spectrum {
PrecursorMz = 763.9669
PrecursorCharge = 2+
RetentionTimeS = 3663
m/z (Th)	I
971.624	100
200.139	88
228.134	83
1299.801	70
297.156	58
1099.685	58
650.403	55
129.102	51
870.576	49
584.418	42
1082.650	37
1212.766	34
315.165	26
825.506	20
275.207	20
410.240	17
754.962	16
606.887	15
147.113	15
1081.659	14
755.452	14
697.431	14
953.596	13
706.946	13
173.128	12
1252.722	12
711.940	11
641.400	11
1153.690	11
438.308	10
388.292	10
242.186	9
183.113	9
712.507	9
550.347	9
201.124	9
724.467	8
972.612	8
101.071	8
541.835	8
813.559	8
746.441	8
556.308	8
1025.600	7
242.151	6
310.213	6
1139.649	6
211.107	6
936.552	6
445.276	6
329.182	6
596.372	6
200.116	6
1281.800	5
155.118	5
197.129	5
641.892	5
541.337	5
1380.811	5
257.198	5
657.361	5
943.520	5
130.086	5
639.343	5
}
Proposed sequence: NLSLQTGTKPVLKK (prob. 99%)
PTMs: none
Molecular formula: C68H123N19O20
Calculated mass: 1525.9192 Da
Share of listed intensity explained: 88%
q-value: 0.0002
Species: Saccharomyces cerevisiae
Observed mass: 1525.919 Da
Peak labels: 101.071 Imm-Q, 129.102 y1-H2O, 130.086 y1-NH3, 147.113 y1, 173.128 LS-CO internal, 183.113 LS-H2O internal, 197.129 PV internal, 200.139 a2, 201.124 LS internal, 211.107 b2-NH3, 228.134 b2, 242.151 LQ internal, 242.186 LK internal, 257.198 y2-H2O, 275.207 y2, 297.156 b3-H2O, 310.213 PVL internal, 315.165 b3, 329.182 SLQ internal, 388.292 y3, 410.240 b4-H2O, 438.308 KPVL internal, 541.337 y10-H2O++, 541.835 y10-NH3++, 550.347 y10++, 556.308 b5, 584.418 y5, 606.887 y11++, 639.343 b6-H2O, 641.400 y12-H2O++, 641.892 y12-NH3++, 650.403 y12++, 657.361 b6, 706.946 y13++, 712.507 y6, 754.962 prec-H2O++, 755.452 prec-NH3++, 813.559 y7, 870.576 y8, 943.520 b9, 971.624 y9, 1082.650 y10-NH3, 1099.685 y10, 1139.649 b11, 1212.766 y11, 1252.722 b12, 1281.800 y12-H2O, 1299.801 y12, 1380.811 b13

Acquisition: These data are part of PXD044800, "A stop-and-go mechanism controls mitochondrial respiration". Sample from Saccharomyces cerevisiae. Sample conditions: material: mitochondria. For digestion, trypsin was used. The mass spectrometer used for acquisition was Orbitrap Exploris 480.